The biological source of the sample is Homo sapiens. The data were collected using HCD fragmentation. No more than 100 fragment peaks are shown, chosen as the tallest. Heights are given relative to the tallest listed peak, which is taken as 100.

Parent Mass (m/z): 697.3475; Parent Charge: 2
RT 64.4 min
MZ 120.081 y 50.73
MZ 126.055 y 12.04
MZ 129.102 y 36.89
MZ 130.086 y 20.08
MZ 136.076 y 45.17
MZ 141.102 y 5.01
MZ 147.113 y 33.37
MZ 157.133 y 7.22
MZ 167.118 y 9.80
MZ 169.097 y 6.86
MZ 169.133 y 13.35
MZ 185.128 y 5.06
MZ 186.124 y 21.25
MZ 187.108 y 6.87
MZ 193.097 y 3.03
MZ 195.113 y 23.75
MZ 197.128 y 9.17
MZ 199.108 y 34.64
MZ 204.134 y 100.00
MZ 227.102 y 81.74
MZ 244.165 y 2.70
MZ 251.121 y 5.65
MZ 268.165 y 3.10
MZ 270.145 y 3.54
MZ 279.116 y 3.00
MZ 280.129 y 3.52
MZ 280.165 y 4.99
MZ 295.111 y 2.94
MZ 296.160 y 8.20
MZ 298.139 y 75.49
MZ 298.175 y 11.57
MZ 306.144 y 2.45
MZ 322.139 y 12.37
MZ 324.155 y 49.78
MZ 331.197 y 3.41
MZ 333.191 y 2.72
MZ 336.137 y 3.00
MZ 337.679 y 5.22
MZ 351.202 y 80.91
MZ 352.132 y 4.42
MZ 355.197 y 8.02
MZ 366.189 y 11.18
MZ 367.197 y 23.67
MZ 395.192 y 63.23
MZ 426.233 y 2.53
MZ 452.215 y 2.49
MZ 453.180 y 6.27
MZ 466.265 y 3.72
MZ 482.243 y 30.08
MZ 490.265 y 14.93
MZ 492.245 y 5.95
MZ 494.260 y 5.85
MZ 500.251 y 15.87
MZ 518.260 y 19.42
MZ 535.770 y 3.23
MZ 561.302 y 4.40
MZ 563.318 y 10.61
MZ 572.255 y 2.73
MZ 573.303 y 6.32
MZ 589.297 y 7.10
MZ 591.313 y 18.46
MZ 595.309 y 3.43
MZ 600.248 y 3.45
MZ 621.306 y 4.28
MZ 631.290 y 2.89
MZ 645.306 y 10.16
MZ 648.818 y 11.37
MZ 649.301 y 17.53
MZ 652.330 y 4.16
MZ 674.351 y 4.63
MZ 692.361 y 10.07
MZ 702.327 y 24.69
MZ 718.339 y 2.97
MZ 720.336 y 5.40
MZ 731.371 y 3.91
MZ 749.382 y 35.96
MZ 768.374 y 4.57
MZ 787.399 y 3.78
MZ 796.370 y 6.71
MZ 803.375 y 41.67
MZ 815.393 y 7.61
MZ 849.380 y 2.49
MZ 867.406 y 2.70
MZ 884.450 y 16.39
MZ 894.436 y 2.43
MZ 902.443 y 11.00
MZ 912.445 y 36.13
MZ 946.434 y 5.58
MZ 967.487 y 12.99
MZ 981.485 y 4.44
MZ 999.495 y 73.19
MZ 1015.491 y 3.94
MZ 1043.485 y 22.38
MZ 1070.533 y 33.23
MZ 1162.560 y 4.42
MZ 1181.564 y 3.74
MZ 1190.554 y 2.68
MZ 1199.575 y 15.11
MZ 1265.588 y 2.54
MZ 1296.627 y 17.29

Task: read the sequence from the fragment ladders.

For the precursor at m/z 697.3475 in charge state 2+, the neutral mass is 1392.680 Da.

From the C-terminus, the y series, with water plus one proton (19.018) as its origin:
y1 147.113: +128.095 = K
y2 204.134: +57.021 = G
y3 351.202: +147.068 = F
y4 482.243: +131.041 = M
y5 645.306: +163.063 = Y
y6 702.327: +57.021 = G
y7 803.375: +101.048 = T
y8 902.443: +99.068 = V
y9 999.495: +97.052 = P
y10 1070.533: +71.038 = A
y11 1199.575: +129.042 = E
y12 1296.627: +97.052 = P
Mass difference, last y ion to MH+: 97.06 = P

b series, reading in from the N-terminus, initial value a proton (1.007):
b2 195.113: +194.106 = maybe P + P
b3 324.155: +129.042 = E
b4 395.192: +71.037 = A
b5 492.245: +97.053 = P
b6 591.313: +99.068 = V
b7 692.361: +101.048 = T
b8 749.382: +57.021 = G
b9 912.445: +163.063 = Y
b10 1043.485: +131.040 = M
b11 1190.554: +147.069 = F
From the last b ion to the whole peptide (MH+, less water): 185.12 = a gap consistent with G + K

The peptide PPEAPVTGYMFGK is the match, with a theoretical mass of 1392.675 Da.

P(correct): 99%
Peak assignments:
* 204.134 = y2
* 227.102 = int PE
* 351.202 = y3
* 298.139 = int PEA
* 999.495 = y9
* 395.192 = b4
* 120.081 = imm(F)
* 324.155 = b3
* 136.076 = imm(Y)
* 803.375 = y7
* 129.102 = y1-H2O
* 912.445 = b9
* 749.382 = b8
* 199.108 = int PE-CO
* 147.113 = y1
* 1070.533 = y10
* 482.243 = y4
* 702.327 = y6
* 195.113 = b2
* 367.197 = a4
* 1043.485 = b10
* 186.124 = y2-H2O
* 130.086 = y1-NH3
* 518.260 = int PVTGY
* 591.313 = b6
* 649.301 = int PVTGYM
* 1296.627 = y12
* 884.450 = a9
* 500.251 = y9++
* 1199.575 = y11
* 169.133 = int PV-CO
* 322.139 = int TGY
* 298.175 = int PVT
* 648.818 = y12++
* 902.443 = y8
* 563.318 = a6
* 645.306 = y5
* 692.361 = b7
* 167.118 = a2
* 197.128 = int PV
* 296.160 = a3
* 355.197 = int PVTG
* 187.108 = y2-NH3
* 169.097 = int AP
* 573.303 = b6-H2O
* 453.180 = int TGYM
* 492.245 = b5
* 494.260 = int PEAPV
* 251.121 = int MF-CO
* 141.102 = int AP-CO
* 280.165 = int PVT-H2O
* 674.351 = b7-H2O
* 981.485 = y9-H2O
* 352.132 = int GYM
* 1162.560 = a11
* 1015.491 = a10
* 731.371 = b8-H2O
* 1181.564 = y11-H2O
* 280.129 = int PEA-H2O
* 595.309 = int PEAPVT
* 535.770 = y10++
* 268.165 = int APV
* 279.116 = int MF
* 336.137 = int MFG
* 295.111 = int YM
* 333.191 = y3-H2O
* 1190.554 = b11
* 306.144 = b3-H2O
* 894.436 = b9-H2O